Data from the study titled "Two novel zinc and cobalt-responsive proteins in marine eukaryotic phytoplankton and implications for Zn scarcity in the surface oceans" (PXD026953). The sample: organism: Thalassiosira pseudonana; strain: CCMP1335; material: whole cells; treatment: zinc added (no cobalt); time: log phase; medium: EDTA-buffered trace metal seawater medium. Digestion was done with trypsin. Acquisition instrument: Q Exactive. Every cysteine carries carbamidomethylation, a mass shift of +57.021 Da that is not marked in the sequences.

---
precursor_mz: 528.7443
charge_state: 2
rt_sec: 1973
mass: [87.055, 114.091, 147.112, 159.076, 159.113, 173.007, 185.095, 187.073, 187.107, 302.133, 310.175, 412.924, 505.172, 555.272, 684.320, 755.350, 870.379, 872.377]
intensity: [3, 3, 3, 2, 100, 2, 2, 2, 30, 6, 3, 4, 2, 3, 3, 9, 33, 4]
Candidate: SVDAEGSTYK, 0.99
Calculated mass: 1055.4771 Da | Mass error: -2.9 ppm | Intensity explained: 89% | Bonds covered: 6 of 9 | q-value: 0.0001 | Stretches of unproven order: S1-V2, G6-T8
Marked peaks: y1 at 147.112, y2 at 310.175, y5 at 555.272, y6 at 684.320, y7 at 755.350, y8 at 870.379, b2 at 187.107, b3 at 302.133, a2 at 159.113